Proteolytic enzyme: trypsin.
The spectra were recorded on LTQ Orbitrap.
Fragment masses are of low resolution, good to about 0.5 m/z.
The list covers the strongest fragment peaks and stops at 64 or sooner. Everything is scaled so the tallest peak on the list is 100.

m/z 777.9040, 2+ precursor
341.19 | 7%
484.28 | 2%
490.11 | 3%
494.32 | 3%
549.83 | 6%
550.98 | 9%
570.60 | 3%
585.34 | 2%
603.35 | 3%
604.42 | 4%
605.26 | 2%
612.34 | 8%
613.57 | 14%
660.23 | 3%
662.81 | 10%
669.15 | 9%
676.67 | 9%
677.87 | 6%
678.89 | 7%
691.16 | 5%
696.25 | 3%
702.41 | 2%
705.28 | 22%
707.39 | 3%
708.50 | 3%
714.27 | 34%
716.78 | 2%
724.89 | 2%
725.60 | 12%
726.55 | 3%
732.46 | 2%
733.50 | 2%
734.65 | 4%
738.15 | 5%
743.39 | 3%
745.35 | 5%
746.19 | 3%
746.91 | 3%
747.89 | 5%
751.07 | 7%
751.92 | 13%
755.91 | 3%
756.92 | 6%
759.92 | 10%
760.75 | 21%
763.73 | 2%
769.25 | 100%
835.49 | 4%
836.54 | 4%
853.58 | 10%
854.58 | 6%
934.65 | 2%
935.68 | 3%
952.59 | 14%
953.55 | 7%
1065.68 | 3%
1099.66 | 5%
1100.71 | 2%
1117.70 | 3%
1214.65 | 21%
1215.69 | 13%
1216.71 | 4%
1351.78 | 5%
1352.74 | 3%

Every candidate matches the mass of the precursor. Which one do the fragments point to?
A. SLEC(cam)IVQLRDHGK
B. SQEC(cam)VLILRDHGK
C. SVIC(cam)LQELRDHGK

SLEC(cam)IVQLRDHGK, choice A. Matched b and y ion counts: 18 for A, 11 for B and 11 for C.

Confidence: confident, 99%
Peak assignments:
y3 341.19
b4 490.11
b5-H2O 585.34
b5 603.35
y5 612.34
y10++ 613.57
y11-H2O++ 669.15
b11++ 676.67
b6 702.41
y6-H2O 707.39
y6-NH3 708.50
y12-H2O++ or y6 725.60
prec-H2O++ 769.25
y7-H2O 835.49
y7 853.58
y7 13C 854.58
y8-H2O 934.65
y8 952.59
y8 13C 953.55
y9 1065.68
b9 1099.66
b9 13C 1100.71
b10 1214.65
b10 13C 1215.69
b11 1351.78
b11 13C 1352.74